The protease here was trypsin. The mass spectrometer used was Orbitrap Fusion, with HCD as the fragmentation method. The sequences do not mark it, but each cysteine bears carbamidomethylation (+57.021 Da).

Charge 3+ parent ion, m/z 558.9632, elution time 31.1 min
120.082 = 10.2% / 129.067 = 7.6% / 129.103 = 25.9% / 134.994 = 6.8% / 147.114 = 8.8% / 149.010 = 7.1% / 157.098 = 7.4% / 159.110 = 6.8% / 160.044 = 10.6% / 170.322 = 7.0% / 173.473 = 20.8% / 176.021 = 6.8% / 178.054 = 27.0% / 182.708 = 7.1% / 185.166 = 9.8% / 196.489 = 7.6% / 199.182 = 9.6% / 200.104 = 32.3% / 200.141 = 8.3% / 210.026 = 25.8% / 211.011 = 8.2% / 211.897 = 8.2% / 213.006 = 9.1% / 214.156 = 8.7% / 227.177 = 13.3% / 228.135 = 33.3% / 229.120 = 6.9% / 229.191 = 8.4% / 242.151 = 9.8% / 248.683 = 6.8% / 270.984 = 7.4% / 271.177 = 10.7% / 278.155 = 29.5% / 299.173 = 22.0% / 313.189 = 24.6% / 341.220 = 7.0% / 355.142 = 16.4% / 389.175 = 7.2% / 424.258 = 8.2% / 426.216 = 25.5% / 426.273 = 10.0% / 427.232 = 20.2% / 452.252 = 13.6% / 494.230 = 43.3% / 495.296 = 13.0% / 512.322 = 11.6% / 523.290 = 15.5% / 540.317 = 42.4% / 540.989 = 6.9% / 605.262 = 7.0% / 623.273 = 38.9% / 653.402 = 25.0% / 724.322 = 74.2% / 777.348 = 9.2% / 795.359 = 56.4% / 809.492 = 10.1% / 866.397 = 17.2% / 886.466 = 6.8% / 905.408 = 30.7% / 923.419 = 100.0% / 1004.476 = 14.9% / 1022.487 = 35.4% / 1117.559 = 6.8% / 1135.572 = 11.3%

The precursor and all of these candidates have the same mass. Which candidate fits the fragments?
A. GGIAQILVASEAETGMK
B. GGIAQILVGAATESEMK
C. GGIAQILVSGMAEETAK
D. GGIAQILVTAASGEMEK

B = GGIAQILVGAATESEMK. b and y ions matched: 10 for A, 16 for B, 9 for C and 9 for D.

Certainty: 99%
Assigned peaks:
| m/z | ion |
|---|---|
| 147.114 | y(1) |
| 278.155 | y(2) |
| 494.230 | y(4) |
| 623.273 | y(5) |
| 724.322 | y(6) |
| 795.359 | y(7) |
| 866.397 | y(8) |
| 923.419 | y(9) |
| 1022.487 | y(10) |
| 1135.572 | y(11) |
| 228.135 | b(3) |
| 299.173 | b(4) |
| 427.232 | b(5) |
| 540.317 | b(6) |
| 653.402 | b(7) |
| 809.492 | b(9) |
| 129.103 | y(1)-H2O |
| 605.262 | y(5)-H2O |
| 777.348 | y(7)-H2O |
| 389.175 | y(7)-H2O 2+ |
| 905.408 | y(9)-H2O |
| 1004.476 | y(10)-H2O |
| 1117.559 | y(11)-H2O |
| 523.290 | b(6)-NH3 |
| 200.141 | a(3) |
| 271.177 | a(4) |
| 512.322 | a(6) |
| 129.067 | internal-GA |
| 157.098 | internal-VG |
| 199.182 | internal-IL-CO |
| 200.104 | internal-AQ |
| 214.156 | internal-QI-CO |
| 227.177 | internal-IL |
| 242.151 | internal-QI |
| 313.189 | internal-IAQ |
| 341.220 | internal-LVGA |
| 426.273 | internal-IAQI |